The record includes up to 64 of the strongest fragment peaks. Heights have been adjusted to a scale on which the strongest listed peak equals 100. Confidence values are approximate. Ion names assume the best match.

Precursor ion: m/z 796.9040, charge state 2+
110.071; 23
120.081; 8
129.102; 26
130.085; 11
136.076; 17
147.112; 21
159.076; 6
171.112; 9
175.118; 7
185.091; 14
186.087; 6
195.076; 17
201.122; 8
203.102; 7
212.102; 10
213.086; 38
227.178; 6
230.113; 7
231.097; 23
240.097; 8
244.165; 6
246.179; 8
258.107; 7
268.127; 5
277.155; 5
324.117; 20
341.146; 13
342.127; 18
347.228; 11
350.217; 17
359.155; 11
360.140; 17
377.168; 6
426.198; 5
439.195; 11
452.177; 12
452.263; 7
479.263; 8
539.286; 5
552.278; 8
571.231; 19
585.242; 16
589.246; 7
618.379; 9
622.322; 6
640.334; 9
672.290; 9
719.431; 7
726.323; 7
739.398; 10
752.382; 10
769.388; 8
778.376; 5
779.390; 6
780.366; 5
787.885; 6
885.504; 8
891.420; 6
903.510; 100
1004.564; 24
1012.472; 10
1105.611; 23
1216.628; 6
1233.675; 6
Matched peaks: 147.112 y1; 246.179 y2; 347.228 y3; 618.379 y6; 719.431 y7; 903.510 y9; 452.263 y9^2; 1004.564 y10; 1105.611 y11; 1233.675 y12; 231.097 b2; 360.140 b3; 589.246 b5; 129.102 y1-H2O; 130.085 y1-NH3; 885.504 y9-H2O; 1216.628 y12-NH3; 213.086 b2-H2O; 342.127 b3-H2O; 571.231 b5-H2O; 672.290 b6-H2O; 203.102 a2; 787.885 p-H2O^2; 159.076 TG internal; 185.091 PS internal; 201.122 TV internal; 212.102 QT-H2O internal; 230.113 QT internal; 240.097 EQ-H2O internal; 258.107 EQ internal; 341.146 TEQ-H2O internal; 359.155 TEQ internal
Candidate: (ac)-STEQTTPSTGTLTVK
Assignment confidence: confident, 99%
Molecular formula: C66H113N17O28 | Monoisotopic mass: 1591.7941 Da | Precursor mass error: -0.4 ppm | Matched intensity: 62% | Cleavages seen: 10 of 14 | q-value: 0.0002 | Residues the ladder does not order: S1-T2, P7-S8, G10-L12

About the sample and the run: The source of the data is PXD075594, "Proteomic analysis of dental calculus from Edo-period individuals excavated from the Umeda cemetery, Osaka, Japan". Conditions of this sample: organism: Homo sapiens; material: dental calculus (archaeological). The digest was prepared with trypsin. Measured on Q Exactive Plus (HCD).